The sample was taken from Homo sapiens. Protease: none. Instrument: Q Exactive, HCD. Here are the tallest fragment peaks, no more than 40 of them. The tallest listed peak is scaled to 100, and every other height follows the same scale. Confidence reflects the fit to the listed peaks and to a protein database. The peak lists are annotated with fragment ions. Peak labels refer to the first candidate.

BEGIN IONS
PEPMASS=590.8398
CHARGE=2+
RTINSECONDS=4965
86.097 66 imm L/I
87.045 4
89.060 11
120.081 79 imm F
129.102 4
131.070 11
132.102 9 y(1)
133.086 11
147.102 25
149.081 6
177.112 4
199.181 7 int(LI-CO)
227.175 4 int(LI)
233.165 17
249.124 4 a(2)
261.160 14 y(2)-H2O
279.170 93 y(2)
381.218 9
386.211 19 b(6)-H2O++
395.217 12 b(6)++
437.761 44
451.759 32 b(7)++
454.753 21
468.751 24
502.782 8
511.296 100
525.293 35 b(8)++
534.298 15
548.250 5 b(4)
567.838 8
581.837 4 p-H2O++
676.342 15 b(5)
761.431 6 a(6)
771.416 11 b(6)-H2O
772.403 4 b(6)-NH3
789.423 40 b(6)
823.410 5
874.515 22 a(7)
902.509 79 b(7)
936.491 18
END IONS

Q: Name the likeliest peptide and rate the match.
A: FERDKLIFL
Probability correct: 99%
Competing matches: none

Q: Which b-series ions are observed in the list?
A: b4, b5, b6, b7 and b8.